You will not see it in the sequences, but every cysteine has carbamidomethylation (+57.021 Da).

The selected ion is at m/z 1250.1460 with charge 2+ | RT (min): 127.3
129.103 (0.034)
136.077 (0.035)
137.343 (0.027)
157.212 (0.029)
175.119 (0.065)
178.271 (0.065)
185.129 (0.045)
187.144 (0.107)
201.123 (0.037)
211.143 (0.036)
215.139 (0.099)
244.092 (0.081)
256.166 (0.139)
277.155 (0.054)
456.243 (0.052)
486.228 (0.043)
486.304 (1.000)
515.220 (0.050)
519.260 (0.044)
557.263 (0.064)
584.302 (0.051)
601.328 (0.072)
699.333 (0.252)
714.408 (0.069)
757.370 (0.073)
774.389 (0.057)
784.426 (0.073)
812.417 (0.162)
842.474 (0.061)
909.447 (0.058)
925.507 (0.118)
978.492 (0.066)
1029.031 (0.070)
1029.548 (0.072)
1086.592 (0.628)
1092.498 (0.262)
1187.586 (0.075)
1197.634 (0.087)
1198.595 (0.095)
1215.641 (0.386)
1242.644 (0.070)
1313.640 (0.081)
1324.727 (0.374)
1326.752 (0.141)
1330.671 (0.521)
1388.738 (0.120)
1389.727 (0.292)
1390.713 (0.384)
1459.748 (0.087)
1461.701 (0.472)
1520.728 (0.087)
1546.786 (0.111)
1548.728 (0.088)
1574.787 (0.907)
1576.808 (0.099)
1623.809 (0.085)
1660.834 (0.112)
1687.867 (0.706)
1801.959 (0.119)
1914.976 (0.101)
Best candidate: ALAAEQDIILMDEPFGALDPITR
Confidence in the match: almost certain, 99%
Close rivals: n/a
Modifications: none | Chemical formula: C111H179N27O36S | Monoisotopic mass: 2498.2727 Da | Stretches of unproven order: A1-L2, A4-E5, P14-F15, G16-A17, P20-T22
Assigned peaks: y1 (175.119); b2 (185.129); internal IT-CO (187.144); internal PI (211.143); internal IT (215.139); internal QD (244.092); b3 (256.166); b5 (456.243); y4 (486.304); b6 (584.302); y5 (601.328); b7 (699.333); y6 (714.408); b8 (812.417); y8 (842.474); b9 (925.507); y10 (1086.592); y11-H2O (1197.634); y11-NH3 (1198.595); y11 (1215.641); y12-NH3 (1313.640); y12 (1330.671); y13 (1461.701); y14 (1574.787); y15 (1687.867)

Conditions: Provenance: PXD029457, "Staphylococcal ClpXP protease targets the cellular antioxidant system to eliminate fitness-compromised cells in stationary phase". Sample origin: Staphylococcus aureus. Proteolytic enzyme: trypsin. Spectrometer: Orbitrap Fusion Lumos.